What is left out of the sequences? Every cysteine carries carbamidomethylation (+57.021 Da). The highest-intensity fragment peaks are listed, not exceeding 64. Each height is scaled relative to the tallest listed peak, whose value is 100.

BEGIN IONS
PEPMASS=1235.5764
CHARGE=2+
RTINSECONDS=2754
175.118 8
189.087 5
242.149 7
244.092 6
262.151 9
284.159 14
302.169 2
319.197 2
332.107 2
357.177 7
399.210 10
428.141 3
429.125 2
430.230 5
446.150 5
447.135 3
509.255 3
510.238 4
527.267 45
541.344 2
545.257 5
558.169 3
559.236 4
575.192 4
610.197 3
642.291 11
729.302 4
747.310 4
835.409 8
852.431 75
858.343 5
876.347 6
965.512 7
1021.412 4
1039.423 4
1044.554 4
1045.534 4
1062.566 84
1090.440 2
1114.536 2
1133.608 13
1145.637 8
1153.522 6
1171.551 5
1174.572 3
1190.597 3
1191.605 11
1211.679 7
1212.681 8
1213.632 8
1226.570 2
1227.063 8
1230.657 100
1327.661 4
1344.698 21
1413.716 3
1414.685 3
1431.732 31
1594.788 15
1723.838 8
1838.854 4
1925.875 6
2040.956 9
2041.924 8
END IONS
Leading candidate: STLQDSDEYSNPAPLPLDQHSR - 0.99
Molecular formula: C104H160N30O40
Calculated mass: 2469.1408 Da
Error: -1.0 ppm
Explained intensity: 86%
Cleavages seen: 19 of 21
Precursor neutral mass: 2469.138 Da
Order not shown by the fragments: S1-T2, P16-L17
Fragment matches:
ion	m/z
y11	1230.657
y9	1062.566
y7	852.431
y4	527.267
y13	1431.732
y12	1344.698
y14	1594.788
b3-H2O	284.159
y10	1133.608
y5	642.291
y3	399.210
y2	262.151
y1	175.118
y15	1723.838
precursor-NH3^2	1227.063
y11-NH3	1213.632
y7-NH3	835.409
int. LQ	242.149
int. LQD	357.177
y8	965.512
b8	876.347
int. QD	244.092
y17	1925.875
b8-H2O	858.343
int. QDSD	446.150
b5	545.257
b4	430.230
b2	189.087
y9-NH3	1045.534
b9-H2O	1021.412
b7	747.310
b7-H2O	729.302
y16	1838.854
b9	1039.423
y4-NH3	510.238
y12-NH3	1327.661
y9-H2O	1044.554
y4-H2O	509.255
int. DSDE	447.135
y13-NH3	1414.685
y13-H2O	1413.716
int. SDE	332.107
precursor-H2O^2	1226.570
b3	302.169

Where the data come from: The analysed material came from Homo sapiens. Experimental condition: clinical group: rheumatoid arthritis; material: CD4+ T cells; treatment: tocilizumab; time: 4 months; method: LC-MS/MS Q Exactive. Proteins were subjected to digestion with trypsin. Fragmented using HCD.